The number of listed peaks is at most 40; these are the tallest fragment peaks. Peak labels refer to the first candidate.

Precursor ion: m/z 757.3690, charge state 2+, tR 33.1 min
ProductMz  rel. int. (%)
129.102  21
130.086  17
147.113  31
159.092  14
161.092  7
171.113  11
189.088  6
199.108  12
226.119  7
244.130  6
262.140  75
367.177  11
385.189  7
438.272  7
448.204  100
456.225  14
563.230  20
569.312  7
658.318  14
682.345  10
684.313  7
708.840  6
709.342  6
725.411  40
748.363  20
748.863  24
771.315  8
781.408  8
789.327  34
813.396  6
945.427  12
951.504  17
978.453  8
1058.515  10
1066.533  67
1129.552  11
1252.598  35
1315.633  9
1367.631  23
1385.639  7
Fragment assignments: y1 +K 147.11 | y2 +D 262.14 | y4 +GE 448.20 | y5 +D 563.23 | y7 +PE 789.33 | y8 +R 945.43 | y9 +L 1058.52 | y10 +A 1129.55 | y11 +W 1315.63 | y11++ 658.32 | y12++ +T 708.84 | b2 +PT 199.11 | b3 +W 385.19 | b4 +A 456.23 | b5 +L 569.31 | b6 +R 725.41 | b8 +PE 951.50 | b9 +D 1066.53 | b11 +GE 1252.60 | b12 +D 1367.63 | b12++ 684.31 | y1-H2O 129.10 | y1-NH3 130.09 | y2-H2O 244.13 | y7-H2O 771.32 | b3-H2O 367.18 | a2 171.11 | precursor-H2O++ 748.36 | Imm-W 159.09 | y12++ isotope 709.34 | precursor-H2O++ isotope 748.86
Proposed sequence: PTWALRPEDGEDK - 99%
Modifications: none | Monoisotopic mass: 1512.7209 Da | Precursor mass error: +1.7 ppm | Protein: Mitotic interactor and substrate of PLK1 (MISP, Q8IVT2) | Taxon: Homo sapiens | Measured neutral mass: 1512.723 Da | Stretches of unproven order: P7-E8, G10-E11

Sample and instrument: Taxonomy: Homo sapiens. Digestion enzyme: trypsin. The peptide ions were fragmented by HCD.